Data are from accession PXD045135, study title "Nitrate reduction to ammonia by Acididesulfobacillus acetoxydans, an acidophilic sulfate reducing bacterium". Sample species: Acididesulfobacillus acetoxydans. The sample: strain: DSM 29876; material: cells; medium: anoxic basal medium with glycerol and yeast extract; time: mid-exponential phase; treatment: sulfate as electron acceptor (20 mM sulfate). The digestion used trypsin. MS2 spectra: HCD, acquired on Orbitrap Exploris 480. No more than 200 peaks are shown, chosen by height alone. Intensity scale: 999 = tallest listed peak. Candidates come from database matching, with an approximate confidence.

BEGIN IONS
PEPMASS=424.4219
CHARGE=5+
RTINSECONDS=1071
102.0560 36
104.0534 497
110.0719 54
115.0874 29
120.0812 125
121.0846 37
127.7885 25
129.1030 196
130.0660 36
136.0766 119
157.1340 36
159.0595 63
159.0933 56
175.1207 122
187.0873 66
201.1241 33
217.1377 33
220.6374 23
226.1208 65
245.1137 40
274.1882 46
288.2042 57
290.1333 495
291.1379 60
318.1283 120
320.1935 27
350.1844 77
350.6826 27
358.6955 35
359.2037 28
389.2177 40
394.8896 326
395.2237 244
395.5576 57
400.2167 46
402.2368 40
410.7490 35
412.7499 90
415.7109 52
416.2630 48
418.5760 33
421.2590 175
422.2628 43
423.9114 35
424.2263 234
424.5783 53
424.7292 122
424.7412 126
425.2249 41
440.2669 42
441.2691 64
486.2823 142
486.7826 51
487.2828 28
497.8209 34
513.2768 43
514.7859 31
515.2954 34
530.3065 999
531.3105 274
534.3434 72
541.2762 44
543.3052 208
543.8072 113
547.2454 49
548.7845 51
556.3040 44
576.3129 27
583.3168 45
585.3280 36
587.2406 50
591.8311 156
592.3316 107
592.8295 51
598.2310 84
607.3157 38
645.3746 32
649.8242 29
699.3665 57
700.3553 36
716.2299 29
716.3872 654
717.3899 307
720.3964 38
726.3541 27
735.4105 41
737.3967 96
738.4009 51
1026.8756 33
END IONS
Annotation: 175.1207 y1, 320.1935 y6++, 412.7499 y8++, 486.2823 y9++, 543.3052 y10++, 591.8311 y11++, 394.8896 y11+++, 598.2310 b5, 583.3168 y11-NH3++, 102.0560 immonium E, 104.0534 immonium M, 110.0719 immonium H, 120.0812 immonium F, 395.2237 y11+++ isotope, 395.5576 y11+++ 2nd isotope, 486.7826 y9++ isotope, 487.2828 y9++ 2nd isotope, 543.8072 y10++ isotope, 592.3316 y11++ isotope, 592.8295 y11++ 2nd isotope
Best candidate: AMHEEPQIPNFGKPGRGPR (probable)
Modifications: none
Chemical formula: C92H144N30O26S
Calculated monoisotopic mass: 2117.0589 Da
Precursor mass error: +6.7 ppm
Bond coverage: 7 of 18
Taxon: Acididesulfobacillus acetoxydans